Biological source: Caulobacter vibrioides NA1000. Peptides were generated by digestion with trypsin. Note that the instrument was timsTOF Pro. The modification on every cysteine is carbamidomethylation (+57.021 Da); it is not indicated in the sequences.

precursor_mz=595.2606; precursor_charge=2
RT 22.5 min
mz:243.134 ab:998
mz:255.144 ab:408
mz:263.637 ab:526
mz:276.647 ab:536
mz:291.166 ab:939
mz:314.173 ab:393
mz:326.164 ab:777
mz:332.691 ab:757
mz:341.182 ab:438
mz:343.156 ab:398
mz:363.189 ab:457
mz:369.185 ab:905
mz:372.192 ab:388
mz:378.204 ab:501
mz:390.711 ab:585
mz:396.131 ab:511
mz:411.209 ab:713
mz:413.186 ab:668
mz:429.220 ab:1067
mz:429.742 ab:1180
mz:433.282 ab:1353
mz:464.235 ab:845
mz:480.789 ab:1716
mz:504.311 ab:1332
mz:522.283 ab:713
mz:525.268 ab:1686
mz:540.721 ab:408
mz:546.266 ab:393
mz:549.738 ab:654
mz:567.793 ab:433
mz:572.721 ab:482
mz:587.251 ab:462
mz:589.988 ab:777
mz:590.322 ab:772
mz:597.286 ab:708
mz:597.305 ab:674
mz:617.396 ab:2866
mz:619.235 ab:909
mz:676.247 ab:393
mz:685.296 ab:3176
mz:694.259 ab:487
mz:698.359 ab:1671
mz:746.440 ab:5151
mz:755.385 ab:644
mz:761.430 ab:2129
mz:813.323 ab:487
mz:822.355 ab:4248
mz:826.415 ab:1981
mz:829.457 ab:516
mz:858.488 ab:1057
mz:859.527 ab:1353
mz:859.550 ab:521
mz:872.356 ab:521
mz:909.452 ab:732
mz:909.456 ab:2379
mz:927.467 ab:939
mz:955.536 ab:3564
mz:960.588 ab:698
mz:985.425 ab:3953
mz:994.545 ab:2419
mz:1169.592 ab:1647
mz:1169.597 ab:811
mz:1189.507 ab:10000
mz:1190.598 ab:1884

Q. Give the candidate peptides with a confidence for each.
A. GFYHCFSSGK [almost certain, 99%]

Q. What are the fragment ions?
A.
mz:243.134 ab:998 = ?
mz:255.144 ab:408 = ?
mz:263.637 ab:526 = ?
mz:276.647 ab:536 = ?
mz:291.166 ab:939 = y3+
mz:314.173 ab:393 = ?
mz:326.164 ab:777 = ?
mz:332.691 ab:757 = ?
mz:341.182 ab:438 = ?
mz:343.156 ab:398 = y6++
mz:363.189 ab:457 = ?
mz:369.185 ab:905 = ?
mz:372.192 ab:388 = ?
mz:378.204 ab:501 = y4+
mz:390.711 ab:585 = ?
mz:396.131 ab:511 = ?
mz:411.209 ab:713 = ?
mz:413.186 ab:668 = ?
mz:429.220 ab:1067 = ?
mz:429.742 ab:1180 = ?
mz:433.282 ab:1353 = ?
mz:464.235 ab:845 = ?
mz:480.789 ab:1716 = ?
mz:504.311 ab:1332 = ?
mz:522.283 ab:713 = ?
mz:525.268 ab:1686 = y5+
mz:540.721 ab:408 = ?
mz:546.266 ab:393 = ?
mz:549.738 ab:654 = ?
mz:567.793 ab:433 = ?
mz:572.721 ab:482 = ?
mz:587.251 ab:462 = ?
mz:589.988 ab:777 = ?
mz:590.322 ab:772 = ?
mz:597.286 ab:708 = ?
mz:597.305 ab:674 = ?
mz:617.396 ab:2866 = ?
mz:619.235 ab:909 = ?
mz:676.247 ab:393 = ?
mz:685.296 ab:3176 = y6+
mz:694.259 ab:487 = ?
mz:698.359 ab:1671 = ?
mz:746.440 ab:5151 = ?
mz:755.385 ab:644 = ?
mz:761.430 ab:2129 = ?
mz:813.323 ab:487 = ?
mz:822.355 ab:4248 = y7+
mz:826.415 ab:1981 = ?
mz:829.457 ab:516 = ?
mz:858.488 ab:1057 = ?
mz:859.527 ab:1353 = ?
mz:859.550 ab:521 = ?
mz:872.356 ab:521 = ?
mz:909.452 ab:732 = ?
mz:909.456 ab:2379 = ?
mz:927.467 ab:939 = ?
mz:955.536 ab:3564 = ?
mz:960.588 ab:698 = ?
mz:985.425 ab:3953 = y8+
mz:994.545 ab:2419 = ?
mz:1169.592 ab:1647 = ?
mz:1169.597 ab:811 = ?
mz:1189.507 ab:10000 = prec+
mz:1190.598 ab:1884 = ?
Probable co-eluting peptide: TGRNPATGATIEIAASKK (3+), giving 429.220 -> b4+, 433.282 -> y4+, 617.396 -> y6+, 698.359 -> b7+, 746.440 -> y7+, 755.385 -> b8+, 826.415 -> b9+, 859.527 -> y8+, 927.467 -> b10+, 1169.592 -> b12+